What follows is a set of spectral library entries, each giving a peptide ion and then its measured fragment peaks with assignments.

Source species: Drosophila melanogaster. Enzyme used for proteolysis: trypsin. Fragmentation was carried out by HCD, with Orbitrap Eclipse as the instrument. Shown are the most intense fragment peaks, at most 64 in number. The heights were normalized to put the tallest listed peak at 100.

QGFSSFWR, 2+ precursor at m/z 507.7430
```
{101.071, 9} (a1)
{110.071, 11}
{111.044, 10}
{112.087, 4} (Imm-R-NH3)
{115.087, 4}
{120.081, 99} (Imm-F)
{129.066, 4}
{129.102, 35}
{130.065, 4}
{130.086, 6}
{131.070, 5}
{133.086, 31}
{136.076, 16}
{137.060, 9}
{140.082, 11}
{141.066, 5}
{143.118, 6}
{147.113, 6}
{155.070, 5}
{157.061, 5}
{158.092, 9} (a2)
{159.092, 21} (Imm-W)
{168.077, 33} (b2-H2O)
{169.061, 10} (b2-NH3)
{169.134, 4}
{175.119, 33} (y1)
{177.102, 5}
{177.112, 6}
{185.165, 5}
{186.087, 9} (b2)
{201.124, 9}
{207.113, 17} (int. FS-CO)
{214.640, 9}
{216.135, 7}
{217.097, 4} (int. FS-H2O)
{226.119, 4}
{235.108, 7} (int. FS)
{288.135, 15}
{315.145, 5} (b3-H2O)
{316.130, 17} (b3-NH3)
{333.157, 5} (b3)
{344.172, 13} (y2-NH3)
{361.199, 28} (y2)
{375.167, 5}
{402.983, 5}
{403.162, 6} (b4-NH3)
{420.993, 9}
{454.172, 6}
{477.304, 4}
{480.877, 5}
{489.733, 4}
{498.738, 100} (prec-H2O++)
{526.838, 4}
{586.348, 4}
{595.299, 65} (y4)
{618.267, 4}
{619.878, 4}
{635.883, 4}
{636.278, 3} (b6-H2O)
{646.310, 8}
{664.320, 7} (y5-H2O)
{682.331, 91} (y5)
{829.399, 47} (y6)
{886.420, 28} (y7)
```
Match confidence: near certain, 99%

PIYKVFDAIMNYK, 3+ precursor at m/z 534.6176
```
{136.076, 44} (Imm-Y)
{147.113, 22} (y1)
{157.133, 6}
{166.061, 7}
{183.149, 100} (a2)
{187.144, 7}
{199.180, 11}
{211.144, 33} (b2)
{228.134, 9}
{246.090, 15} (int. MN)
{247.144, 8} (int. VF)
{249.160, 12}
{250.119, 6}
{251.150, 19}
{256.166, 8}
{263.103, 8} (int. FD)
{287.192, 6}
{291.167, 6}
{292.166, 45} (y2-H2O)
{310.176, 30} (y2)
{334.140, 6} (int. FDA)
{359.175, 6} (int. IMN)
{360.726, 19}
{374.208, 11} (b3)
{391.234, 19} (int. YKV)
{407.193, 12} (y3-NH3)
{424.219, 34} (y3)
{432.237, 9} (b7++)
{453.758, 6}
{467.755, 10} (b8++)
{478.276, 7}
{496.950, 6}
{502.302, 12} (b4)
{504.318, 12} (int. IYKV)
{510.304, 12}
{538.233, 9} (y4-NH3)
{555.259, 82} (y4)
{583.361, 8} (b5-H2O)
{591.361, 10}
{601.371, 9} (b5)
{614.823, 20} (y10++)
{653.330, 8}
{668.344, 40} (y5)
{690.429, 6}
{696.356, 22} (y11++)
{699.342, 16}
{724.367, 7}
{739.380, 47} (y6)
{748.438, 7} (b6)
{752.896, 9} (y12++)
{753.398, 10} (y12++ M+1)
{766.403, 6}
{812.427, 12}
{831.447, 7}
{837.451, 6}
{854.407, 44} (y7)
{911.494, 11}
{934.502, 25} (b8)
{1001.474, 66} (y8)
{1010.560, 6}
{1031.561, 6}
{1047.585, 10} (b9)
{1100.543, 52} (y9)
{1228.637, 9} (y10)
```
Match confidence: near certain, 99%